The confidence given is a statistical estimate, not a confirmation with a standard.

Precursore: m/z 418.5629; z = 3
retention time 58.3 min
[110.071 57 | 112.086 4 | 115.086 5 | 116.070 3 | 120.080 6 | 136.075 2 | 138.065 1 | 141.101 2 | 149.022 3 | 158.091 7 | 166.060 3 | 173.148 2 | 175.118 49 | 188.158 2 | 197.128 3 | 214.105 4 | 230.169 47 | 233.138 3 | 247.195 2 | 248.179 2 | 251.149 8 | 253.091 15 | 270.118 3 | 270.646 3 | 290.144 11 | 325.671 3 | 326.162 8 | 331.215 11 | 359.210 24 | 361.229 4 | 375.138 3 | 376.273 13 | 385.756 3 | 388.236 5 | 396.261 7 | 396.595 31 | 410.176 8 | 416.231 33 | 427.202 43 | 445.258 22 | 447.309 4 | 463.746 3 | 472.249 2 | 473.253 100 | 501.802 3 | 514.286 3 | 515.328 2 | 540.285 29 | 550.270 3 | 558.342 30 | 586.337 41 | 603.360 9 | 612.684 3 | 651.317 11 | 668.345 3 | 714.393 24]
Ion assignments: 175.118 y1, 290.144 y2, 427.202 y3, 214.105 y3 2+, 540.285 y4, 270.646 y4 2+, 668.345 y5, 359.210 b1, 416.231 b2, 473.253 b3, 586.337 b4, 714.393 b5, 158.091 y1-NH3, 410.176 y3-NH3, 651.317 y5-NH3, 325.671 y5-H2O 2+, 326.162 y5-NH3 2+, 331.215 a1, 388.236 a2, 445.258 a3, 558.342 a4, 251.149 int(IH), 253.091 int(HD), 110.071 imm. H, 112.086 imm. R-NH3, 230.169 cleaved tag
Leading candidate: [+229.1629]-EGGLQIHDR (0.99)
Molecular formula: C50[13C]4H89N16[15N]O17; Mass error: -4.6 ppm; Share of listed intensity explained: 82%; Backbone bonds with an ion: 8 of 8; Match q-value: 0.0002

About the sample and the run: The study's record names Mus musculus and Rattus norvegicus. Proteins were proteolysed with trypsin. The instrument was Q Exactive HF.